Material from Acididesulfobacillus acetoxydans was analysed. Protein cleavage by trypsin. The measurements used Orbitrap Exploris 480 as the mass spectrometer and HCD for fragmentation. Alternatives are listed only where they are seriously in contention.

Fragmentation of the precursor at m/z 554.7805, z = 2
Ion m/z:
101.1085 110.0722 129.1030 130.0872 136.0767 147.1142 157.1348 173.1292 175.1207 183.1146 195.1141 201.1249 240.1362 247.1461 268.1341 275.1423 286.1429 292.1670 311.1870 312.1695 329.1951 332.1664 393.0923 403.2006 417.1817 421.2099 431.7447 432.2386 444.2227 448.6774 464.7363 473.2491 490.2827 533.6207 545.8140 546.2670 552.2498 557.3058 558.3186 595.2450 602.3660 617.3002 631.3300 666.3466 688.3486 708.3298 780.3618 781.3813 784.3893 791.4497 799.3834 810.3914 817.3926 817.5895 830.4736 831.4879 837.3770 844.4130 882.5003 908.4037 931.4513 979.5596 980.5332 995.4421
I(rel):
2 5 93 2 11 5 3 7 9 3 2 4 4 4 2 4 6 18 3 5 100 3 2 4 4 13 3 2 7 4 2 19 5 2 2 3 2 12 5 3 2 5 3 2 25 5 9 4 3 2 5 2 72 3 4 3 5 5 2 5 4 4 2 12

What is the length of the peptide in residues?
Its length is 9 residues.

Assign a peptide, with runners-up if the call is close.
* YKEMLDPGR [99%]

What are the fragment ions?
| m/z | ion |
|---|---|
| 101.11 | imm(K) |
| 136.08 | imm(Y) |
| 175.12 | y1 |
| 275.14 | b2-NH3 |
| 292.17 | b2 |
| 311.19 | y3-H2O |
| 312.17 | y3-NH3 |
| 329.20 | y3 |
| 403.20 | b3-H2O |
| 421.21 | b3 |
| 444.22 | y4 |
| 464.74 | y8-NH3++ |
| 473.25 | y8++ |
| 546.27 | precursor-NH3++ |
| 552.25 | b4 |
| 557.31 | y5 |
| 688.35 | y6 |
| 780.36 | b6 |
| 799.38 | y7-H2O |
| 817.39 | y7 |

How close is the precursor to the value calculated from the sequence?
m/z (calc) = 554.7764; error = +7.4 ppm.

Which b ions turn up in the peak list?
b2, b3, b4 and b6.